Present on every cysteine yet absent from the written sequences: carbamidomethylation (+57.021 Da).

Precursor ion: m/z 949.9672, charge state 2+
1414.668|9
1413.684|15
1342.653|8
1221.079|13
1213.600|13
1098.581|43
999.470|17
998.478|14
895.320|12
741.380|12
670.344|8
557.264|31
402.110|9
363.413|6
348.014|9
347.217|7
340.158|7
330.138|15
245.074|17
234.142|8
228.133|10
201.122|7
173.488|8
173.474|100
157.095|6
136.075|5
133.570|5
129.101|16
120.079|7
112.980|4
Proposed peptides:
  [+43.0058]-ISNQAEDPFIAIHADSK [0.70]
Neutral mass: 1897.920 Da
Annotation:
234.142	y2
670.344	y6
741.380	y7
1098.581	y10
1213.600	y11
1413.684	y13
157.095	b1
557.264	b5
1342.653	b12
340.158	b3-H2O
129.101	a1
330.138	SNQ internal
120.079	imm. F

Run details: The sample was prepared from Labeo rohita. The sample: material: intestine tissue; treatment: vehicle (PBS injection); time: 48 hours post infection. Protein cleavage by trypsin. Instrument and fragmentation method: Orbitrap Fusion, HCD.